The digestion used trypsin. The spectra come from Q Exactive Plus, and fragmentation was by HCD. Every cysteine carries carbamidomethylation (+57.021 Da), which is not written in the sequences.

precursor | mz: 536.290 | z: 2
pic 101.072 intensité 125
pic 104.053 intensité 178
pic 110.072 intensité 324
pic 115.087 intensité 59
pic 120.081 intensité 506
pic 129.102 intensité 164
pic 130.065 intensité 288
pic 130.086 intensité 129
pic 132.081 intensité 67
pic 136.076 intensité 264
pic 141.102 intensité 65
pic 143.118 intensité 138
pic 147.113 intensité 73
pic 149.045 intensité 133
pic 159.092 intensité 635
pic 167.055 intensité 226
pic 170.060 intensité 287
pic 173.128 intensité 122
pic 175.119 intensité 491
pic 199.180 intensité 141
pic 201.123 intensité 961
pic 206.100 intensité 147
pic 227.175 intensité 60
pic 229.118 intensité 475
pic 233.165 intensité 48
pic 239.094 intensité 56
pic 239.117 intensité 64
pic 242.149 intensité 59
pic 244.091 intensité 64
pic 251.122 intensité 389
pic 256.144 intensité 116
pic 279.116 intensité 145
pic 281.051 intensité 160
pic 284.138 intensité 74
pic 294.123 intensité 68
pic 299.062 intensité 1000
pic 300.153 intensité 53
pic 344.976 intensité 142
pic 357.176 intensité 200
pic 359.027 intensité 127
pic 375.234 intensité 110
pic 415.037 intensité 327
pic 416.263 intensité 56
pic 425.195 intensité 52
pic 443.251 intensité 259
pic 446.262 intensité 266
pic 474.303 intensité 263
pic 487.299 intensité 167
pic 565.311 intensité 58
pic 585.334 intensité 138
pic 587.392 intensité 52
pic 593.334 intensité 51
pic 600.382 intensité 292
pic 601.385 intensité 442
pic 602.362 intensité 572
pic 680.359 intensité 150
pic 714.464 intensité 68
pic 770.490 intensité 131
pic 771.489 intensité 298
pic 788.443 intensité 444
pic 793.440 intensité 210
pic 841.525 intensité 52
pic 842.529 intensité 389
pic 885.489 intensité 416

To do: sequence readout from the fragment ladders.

With a charge of 2+, the precursor at m/z 536.290 amounts to 1070.565 Da as a neutral molecule.

y series, read from the C-terminus, starting from water plus a proton (19.018):
y1 175.119: +156.101 = R
y3 375.234: +200.115 = a gap (could be L/I + S, or T + V, in either order)
y4 474.303: +99.069 = V
y5 602.362: +128.059 = Q
y6 788.443: +186.081 = W
y7 885.489: +97.046 = P
Difference between MH+ and the last y ion: 186.08 = W

So far the sequence reads WPWQV[200.115]R, with masses in place of the unread parts.

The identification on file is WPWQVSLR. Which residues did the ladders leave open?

SL weighs 200.116, for the gap of 200.115.
The peptide's calculated mass is 1070.566 Da.

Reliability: 99%
Annotation:
175.119 y1
375.234 y3
474.303 y4
602.362 y5
788.443 y6
885.489 y7
443.251 y7++
284.138 b2
585.334 y5-NH3
256.144 a2
101.072 imm Q
159.092 imm W
Another precursor seems to contribute: DLAGIIAIQR, charge 2, m/z 535.32; its peaks: b2 229.118, b3 300.153, b4 357.176, y3 416.263, y4 487.299, y5 600.382, y7 770.490, y8 841.525